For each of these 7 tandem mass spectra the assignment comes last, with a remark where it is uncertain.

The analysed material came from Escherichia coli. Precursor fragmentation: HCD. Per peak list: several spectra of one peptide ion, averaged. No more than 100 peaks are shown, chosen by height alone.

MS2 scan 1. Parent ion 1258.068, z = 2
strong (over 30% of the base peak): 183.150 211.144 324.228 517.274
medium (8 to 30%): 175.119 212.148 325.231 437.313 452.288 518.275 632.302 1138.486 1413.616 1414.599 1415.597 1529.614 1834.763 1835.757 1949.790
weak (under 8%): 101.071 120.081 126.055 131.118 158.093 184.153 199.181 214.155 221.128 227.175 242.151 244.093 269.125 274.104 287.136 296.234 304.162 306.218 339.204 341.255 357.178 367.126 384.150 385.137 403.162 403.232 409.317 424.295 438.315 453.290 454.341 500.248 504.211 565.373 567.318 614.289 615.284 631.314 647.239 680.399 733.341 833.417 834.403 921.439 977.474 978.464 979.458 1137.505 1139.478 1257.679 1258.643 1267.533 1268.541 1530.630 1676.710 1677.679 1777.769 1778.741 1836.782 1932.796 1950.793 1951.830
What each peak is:
120.081 → immonium F
158.093 → y1-NH3+
175.119 → y1+
183.150 → a2+
184.153 → a2+ isotope
199.181 → int. LL-CO
211.144 → b2+
212.148 → b2+ isotope
227.175 → int. LL
274.104 → int. N[Deamidated]GT
287.136 → y2-NH3+
296.234 → a3+
304.162 → y2+
306.218 → b3-H2O+
324.228 → b3+
325.231 → b3+ isotope
403.232 → y3+
409.317 → a4+
437.313 → b4+
438.315 → b4+ isotope
500.248 → y4-NH3+
517.274 → y4+
518.275 → y4+ isotope
614.289 → y5-H2O+
615.284 → y5-NH3+
632.302 → y5+
733.341 → y6+
834.403 → y7+
921.439 → y8+
978.464 → y9+
979.458 → y9+ isotope
1138.486 → y10+
1139.478 → y10+ isotope
1267.533 → y11+
1268.541 → y11+ isotope
1414.599 → y12+
1415.597 → y12+ isotope
1529.614 → y13+
1530.630 → y13+ isotope
1676.710 → y14+
1777.769 → y15+
1834.763 → y16+
1835.757 → y16+ isotope
1836.782 → y16+ 2nd isotope
1932.796 → y17-NH3+
1949.790 → y17+
1950.793 → y17+ isotope
Rank 1: IPLLQ[Deamidated]N[Deamidated]GTFDFEC[Carbamidomethyl]GSTTN[Deamidated]NVER
Estimated probability: 95%
Other possibilities: none found
Elemental formula: C107H163N27O41S

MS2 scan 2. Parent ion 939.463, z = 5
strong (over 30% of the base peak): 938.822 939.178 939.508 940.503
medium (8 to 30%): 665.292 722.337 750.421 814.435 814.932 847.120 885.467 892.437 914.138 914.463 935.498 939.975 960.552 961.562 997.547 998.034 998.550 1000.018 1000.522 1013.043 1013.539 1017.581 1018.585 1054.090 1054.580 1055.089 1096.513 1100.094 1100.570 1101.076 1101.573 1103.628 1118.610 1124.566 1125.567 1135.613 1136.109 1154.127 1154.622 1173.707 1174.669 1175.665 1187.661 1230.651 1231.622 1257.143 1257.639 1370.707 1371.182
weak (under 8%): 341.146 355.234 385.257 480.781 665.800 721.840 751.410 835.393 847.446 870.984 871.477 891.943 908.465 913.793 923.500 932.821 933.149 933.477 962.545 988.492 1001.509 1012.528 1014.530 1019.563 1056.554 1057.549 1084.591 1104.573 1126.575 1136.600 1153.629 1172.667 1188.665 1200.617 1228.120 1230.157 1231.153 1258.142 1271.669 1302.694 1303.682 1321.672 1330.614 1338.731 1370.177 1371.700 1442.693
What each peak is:
341.146 → int. PEN
385.257 → y3+
665.292 → b12++
665.800 → b12++ isotope
721.840 → b13++
722.337 → b13++ isotope
814.435 → y14++
814.932 → y14++ isotope
835.393 → b15++
870.984 → y15++
871.477 → y15++ isotope
891.943 → b16++
892.437 → b16++ isotope
913.793 → y24+++
914.138 → y24+++ isotope
914.463 → y24+++ 2nd isotope
935.498 → y16++
1000.018 → y17++
1000.522 → y17++ isotope
1013.539 → y8+
1014.530 → y8+ isotope
1056.554 → y18++
1084.591 → y9+
1100.094 → y19++
1135.613 → y20++
1136.109 → y20++ isotope
1136.600 → y20++ 2nd isotope
1257.143 → y22++
1257.639 → y22++ isotope
1258.142 → y22++ 2nd isotope
1321.672 → y23++
1370.177 → y24++
1442.693 → b13+
Rank 1: IIENAGNRC[Carbamidomethyl]DGEIINIGN[Deamidated]PENEASIEELGEMLLASFEKHPLR
Estimated probability: 60%
Other possibilities: IIENAGNRC[Carbamidomethyl]DGEIIN[Deamidated]IGNPENEASIEELGEMLLASFEKHPLR, probability 10%; IIENAGNRC[Carbamidomethyl]DGEIINIGNPEN[Deamidated]EASIEELGEMLLASFEKHPLR, probability 5%; IIEN[Deamidated]AGNRC[Carbamidomethyl]DGEIINIGNPENEASIEELGEMLLASFEKHPLR, probability 5%
The peaks do not settle the modification site.

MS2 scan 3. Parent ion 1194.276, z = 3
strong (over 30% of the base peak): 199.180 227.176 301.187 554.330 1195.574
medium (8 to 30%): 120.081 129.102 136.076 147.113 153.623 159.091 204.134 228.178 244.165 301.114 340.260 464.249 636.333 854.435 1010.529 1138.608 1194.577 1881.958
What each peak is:
120.081 → immonium F
129.102 → y1-H2O+
136.076 → immonium Y
147.113 → y1+
199.180 → a2+
204.134 → y2+
227.176 → b2+
228.178 → b2+ isotope
301.187 → y3+
340.260 → b3+
464.249 → y4+
636.333 → y6+
854.435 → y8+
1010.529 → y10+
Rank 1: IILMN[Deamidated]NEALGLVHQQQSLFYEQGVFAATYPGK
Estimated probability: 45%
Other possibilities: IILMNN[Deamidated]EALGLVHQQQSLFYEQGVFAATYPGK, probability 45%
The peaks do not settle the modification site.

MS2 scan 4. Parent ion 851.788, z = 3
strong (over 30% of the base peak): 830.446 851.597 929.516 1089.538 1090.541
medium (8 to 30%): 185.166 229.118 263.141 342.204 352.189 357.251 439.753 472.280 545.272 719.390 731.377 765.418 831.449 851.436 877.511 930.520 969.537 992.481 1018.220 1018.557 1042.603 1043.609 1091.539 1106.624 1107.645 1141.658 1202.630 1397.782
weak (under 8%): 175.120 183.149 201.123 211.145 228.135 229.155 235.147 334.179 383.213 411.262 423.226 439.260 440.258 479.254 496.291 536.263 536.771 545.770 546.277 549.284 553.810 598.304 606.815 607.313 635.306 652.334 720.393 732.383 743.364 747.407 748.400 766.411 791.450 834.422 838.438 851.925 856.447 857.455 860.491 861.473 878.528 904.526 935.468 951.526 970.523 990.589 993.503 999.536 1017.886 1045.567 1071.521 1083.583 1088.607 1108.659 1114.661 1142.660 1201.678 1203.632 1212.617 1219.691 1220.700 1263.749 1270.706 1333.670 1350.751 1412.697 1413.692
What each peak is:
185.166 → a2+
342.204 → int. EVL
357.251 → y3+
472.280 → y4+
731.377 → y6+
732.383 → y6+ isotope
743.364 → b7+
830.446 → y7+
831.449 → y7+ isotope
838.438 → b8-H2O+
856.447 → b8+
857.455 → b8+ isotope
929.516 → y8+
930.520 → y8+ isotope
951.526 → b9-H2O+
969.537 → b9+
1042.603 → y9+
1043.609 → y9+ isotope
1083.583 → b10+
1141.658 → y10+
1142.660 → y10+ isotope
1212.617 → b11+
1270.706 → y11+
1412.697 → b13+
1413.692 → b13+ isotope
Rank 1: IVN[Deamidated]AENTLLNEAEVLVVC[Carbamidomethyl]VDPLK
Estimated probability: 75%
Other possibilities: IVNAEN[Deamidated]TLLNEAEVLVVC[Carbamidomethyl]VDPLK, probability 20%
The peaks do not settle the modification site.

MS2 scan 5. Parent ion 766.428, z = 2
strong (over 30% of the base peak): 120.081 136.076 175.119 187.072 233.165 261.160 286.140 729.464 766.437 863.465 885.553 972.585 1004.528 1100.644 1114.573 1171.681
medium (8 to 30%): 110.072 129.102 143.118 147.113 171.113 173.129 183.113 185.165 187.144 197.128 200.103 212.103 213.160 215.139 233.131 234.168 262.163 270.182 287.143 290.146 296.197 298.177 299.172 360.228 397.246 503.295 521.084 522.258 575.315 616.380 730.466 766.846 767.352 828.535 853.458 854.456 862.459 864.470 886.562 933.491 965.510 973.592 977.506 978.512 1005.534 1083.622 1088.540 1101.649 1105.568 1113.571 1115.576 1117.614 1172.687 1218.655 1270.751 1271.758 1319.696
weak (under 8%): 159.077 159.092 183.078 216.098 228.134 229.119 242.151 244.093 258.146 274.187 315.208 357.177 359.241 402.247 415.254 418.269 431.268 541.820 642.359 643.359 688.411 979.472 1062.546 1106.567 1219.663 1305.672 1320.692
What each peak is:
136.076 → immonium Y
175.119 → y1+
185.165 → a2+
213.160 → b2+
290.146 → y2+
296.197 → b3-H2O+
766.437 → prec++
863.465 → y7+
864.470 → y7+ isotope
977.506 → y8+
978.512 → y8+ isotope
1088.540 → y9-NH3+
1105.568 → y9+
1106.567 → y9+ isotope
1218.655 → y10+
1219.663 → y10+ isotope
1319.696 → y11+
1320.692 → y11+ isotope
Rank 1: IVTIQNPYSLLN[Deamidated]R
Estimated probability: 98%
Other possibilities: none found
Elemental formula: C69H114N18O21

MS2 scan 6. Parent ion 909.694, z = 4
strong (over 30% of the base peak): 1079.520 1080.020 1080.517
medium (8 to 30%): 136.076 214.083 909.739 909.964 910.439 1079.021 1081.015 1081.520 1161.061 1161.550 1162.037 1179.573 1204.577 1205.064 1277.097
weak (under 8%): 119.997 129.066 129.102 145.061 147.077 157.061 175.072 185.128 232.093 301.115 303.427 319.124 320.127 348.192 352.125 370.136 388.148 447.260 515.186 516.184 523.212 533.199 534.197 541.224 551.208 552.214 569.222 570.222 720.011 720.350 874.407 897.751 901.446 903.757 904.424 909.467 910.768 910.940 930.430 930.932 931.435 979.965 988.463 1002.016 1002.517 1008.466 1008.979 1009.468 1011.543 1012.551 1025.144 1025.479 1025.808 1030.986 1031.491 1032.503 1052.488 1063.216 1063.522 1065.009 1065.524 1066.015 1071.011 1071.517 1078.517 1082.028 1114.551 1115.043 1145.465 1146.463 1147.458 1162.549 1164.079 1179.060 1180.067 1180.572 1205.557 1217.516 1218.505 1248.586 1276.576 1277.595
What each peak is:
136.076 → immonium Y
185.128 → b2+
348.192 → b3+
447.260 → b4+
1114.551 → b11-H2O+
1179.060 → y19++
1179.573 → y19++ isotope
1180.067 → y19++ 2nd isotope
1180.572 → y19++ 3rd isotope
Rank 1: IAYVVQTN[Deamidated]GGQFPYELRVSDYDGYNQFVVHR
Estimated probability: 50%
Other possibilities: IAYVVQTNGGQFPYELRVSDYDGYN[Deamidated]QFVVHR, probability 5%
The peaks do not settle the modification site.

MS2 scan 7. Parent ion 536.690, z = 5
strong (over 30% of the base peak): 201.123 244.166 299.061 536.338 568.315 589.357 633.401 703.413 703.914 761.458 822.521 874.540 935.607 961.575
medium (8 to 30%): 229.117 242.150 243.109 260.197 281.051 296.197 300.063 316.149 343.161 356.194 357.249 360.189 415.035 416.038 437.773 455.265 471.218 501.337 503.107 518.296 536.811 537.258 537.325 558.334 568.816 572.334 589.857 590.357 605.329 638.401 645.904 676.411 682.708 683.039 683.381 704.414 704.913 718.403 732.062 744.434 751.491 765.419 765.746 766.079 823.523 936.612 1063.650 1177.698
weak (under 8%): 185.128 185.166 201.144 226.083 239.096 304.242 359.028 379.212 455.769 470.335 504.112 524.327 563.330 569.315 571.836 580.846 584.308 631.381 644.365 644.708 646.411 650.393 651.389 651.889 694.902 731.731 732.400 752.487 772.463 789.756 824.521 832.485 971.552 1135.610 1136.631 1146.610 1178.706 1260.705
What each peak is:
379.212 → y9+++
455.265 → y7++
455.769 → y7++ isotope
568.315 → y9++
568.816 → y9++ isotope
569.315 → y9++ 2nd isotope
644.365 → y16+++
644.708 → y16+++ isotope
682.708 → y17+++
683.039 → y17+++ isotope
683.381 → y17+++ 2nd isotope
731.731 → y18+++
732.062 → y18+++ isotope
732.400 → y18+++ 2nd isotope
765.419 → y19+++
765.746 → y19+++ isotope
766.079 → y19+++ 2nd isotope
772.463 → y6+
1135.610 → y9+
1136.631 → y9+ isotope
Rank 1: IGGSATFN[Deamidated]GREILNLPEHELNKLR
Estimated probability: 70%
Other possibilities: IGGSATFNGREILN[Deamidated]LPEHELNKLR, probability 20%
The peaks do not settle the modification site.